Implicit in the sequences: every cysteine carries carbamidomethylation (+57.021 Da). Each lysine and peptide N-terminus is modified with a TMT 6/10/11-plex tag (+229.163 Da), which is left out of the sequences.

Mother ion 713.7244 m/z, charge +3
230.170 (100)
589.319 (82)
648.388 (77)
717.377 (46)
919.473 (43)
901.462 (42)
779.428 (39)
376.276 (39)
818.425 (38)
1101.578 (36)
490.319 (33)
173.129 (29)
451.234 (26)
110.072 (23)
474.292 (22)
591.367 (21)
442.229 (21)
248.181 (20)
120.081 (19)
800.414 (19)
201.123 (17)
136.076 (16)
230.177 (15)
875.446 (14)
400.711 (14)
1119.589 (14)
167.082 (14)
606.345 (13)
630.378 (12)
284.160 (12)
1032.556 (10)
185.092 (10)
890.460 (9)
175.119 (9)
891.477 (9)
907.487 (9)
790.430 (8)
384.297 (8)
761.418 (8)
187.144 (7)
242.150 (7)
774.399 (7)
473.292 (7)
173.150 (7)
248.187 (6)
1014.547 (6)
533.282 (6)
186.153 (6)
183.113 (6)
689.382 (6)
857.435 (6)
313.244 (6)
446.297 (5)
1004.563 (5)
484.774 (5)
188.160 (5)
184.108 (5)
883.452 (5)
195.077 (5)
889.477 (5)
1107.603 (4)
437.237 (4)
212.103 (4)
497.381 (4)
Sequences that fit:
1. PFDQTTISLQMGTNK (0.99)
PTMs: only the fixed ones; Mass error: +3.1 ppm; Cleavages seen: 13 of 14; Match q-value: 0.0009; Precursor neutral mass: 2138.151 Da
Assignments: 230.170 cleaved tag, 589.319 b3, 648.388 y4, 717.377 b4, 919.473 b6, 901.462 b6-H2O, 779.428 y5, 376.276 y1, 818.425 b5, 1101.578 b8-H2O, 490.319 y2, 173.129 internal-IS-CO, 474.292 b2, 591.367 y3, 120.081 imm. F, 800.414 b5-H2O, 201.123 internal-IS, 1119.589 b8, 630.378 y4-H2O, 1032.556 b7, 890.460 y6-NH3, 891.477 a6, 907.487 y6, 790.430 a5, 761.418 y5-H2O, 242.150 internal-LQ, 473.292 y2-NH3, 1014.547 b7-H2O, 183.113 internal-IS-H2O, 689.382 a4, 446.297 a2, 1004.563 a7, 889.477 y6-H2O, 1107.603 y8

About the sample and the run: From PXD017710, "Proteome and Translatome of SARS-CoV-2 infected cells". The sample under study is from Homo sapiens. Recorded for this sample: run type: fraction series; material: cells; fraction: 6. Protease used: trypsin. Instrument used: Q Exactive HF. Fragmentation used: HCD.